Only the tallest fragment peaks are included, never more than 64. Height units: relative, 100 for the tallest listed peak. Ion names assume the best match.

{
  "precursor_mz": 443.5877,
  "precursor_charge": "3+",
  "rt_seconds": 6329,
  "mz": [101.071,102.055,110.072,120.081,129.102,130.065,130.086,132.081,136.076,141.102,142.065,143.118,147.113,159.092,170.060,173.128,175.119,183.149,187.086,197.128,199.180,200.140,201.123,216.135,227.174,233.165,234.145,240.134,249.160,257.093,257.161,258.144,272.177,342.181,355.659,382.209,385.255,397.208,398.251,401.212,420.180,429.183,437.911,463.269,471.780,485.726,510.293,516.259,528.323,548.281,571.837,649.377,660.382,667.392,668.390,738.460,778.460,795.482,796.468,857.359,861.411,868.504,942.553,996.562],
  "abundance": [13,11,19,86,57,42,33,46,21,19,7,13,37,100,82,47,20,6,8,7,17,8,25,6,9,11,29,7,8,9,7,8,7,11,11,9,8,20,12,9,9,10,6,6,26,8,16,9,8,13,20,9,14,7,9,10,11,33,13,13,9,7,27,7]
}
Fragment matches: 101.071 imm. Q; 120.081 imm. F; 129.102 y1-H2O; 130.086 y1-NH3; 147.113 y1; 159.092 imm. W; 257.161 y2-H2O; 258.144 y2-NH3; 437.911 prec-NH3³⁺; 463.269 y8-NH3²⁺; 471.780 y8²⁺; 516.259 b4-H2O; 528.323 y9²⁺; 571.837 y10²⁺; 738.460 y6; 778.460 y7-NH3; 795.482 y7; 942.553 y8
Candidate: WSLFGPRPLQK [0.99]
Theoretical neutral mass: 1327.7401 Da
Precursor mass error: +0.9 ppm
Intensity explained: 41%
Bond coverage: 6 of 10
Measured neutral mass: 1327.741 Da
Stretches of unproven order: P6-Q10

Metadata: The biological source of the sample is Mus musculus. Experimental condition: genotype: wild type. The enzyme used for digestion was trypsin. The instrument in this experiment was Q Exactive Plus; ions were fragmented by HCD.